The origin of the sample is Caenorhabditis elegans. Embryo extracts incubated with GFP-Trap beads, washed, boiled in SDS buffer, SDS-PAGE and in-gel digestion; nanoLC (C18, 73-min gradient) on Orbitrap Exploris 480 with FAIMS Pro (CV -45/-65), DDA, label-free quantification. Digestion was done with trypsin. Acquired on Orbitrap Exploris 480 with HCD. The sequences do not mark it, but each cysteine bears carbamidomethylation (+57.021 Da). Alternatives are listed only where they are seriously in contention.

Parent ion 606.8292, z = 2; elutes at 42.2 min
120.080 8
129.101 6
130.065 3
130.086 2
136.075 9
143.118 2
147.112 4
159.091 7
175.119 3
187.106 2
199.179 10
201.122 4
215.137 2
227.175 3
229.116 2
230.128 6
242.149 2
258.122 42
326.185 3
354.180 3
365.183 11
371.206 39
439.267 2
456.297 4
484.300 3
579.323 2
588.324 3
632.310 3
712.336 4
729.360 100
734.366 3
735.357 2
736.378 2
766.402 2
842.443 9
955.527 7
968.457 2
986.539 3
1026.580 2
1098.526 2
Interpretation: WALIPGAGGSQR 0.99
Chemical formula: C54H85N17O15; Calculated mass: 1211.6411 Da; Error: +2.3 ppm; Backbone bonds with an ion: 5 of 11; Protein match: Enoyl-CoA hydratase, mitochondrial (ech-5, O45106); Position in protein: 165-176; Organism: Caenorhabditis elegans; Neutral mass: 1211.644 Da; Order not shown by the fragments: W1-A2, G6-Q11
Explained peaks:
immonium W	159.091
y1	175.119
internal-LI-CO	199.179
internal-LI	227.175
a2	230.128
b2	258.122
y8++	365.183
b3	371.206
y7	632.310
y8-NH3	712.336
y8	729.360
y9	842.443
y10	955.527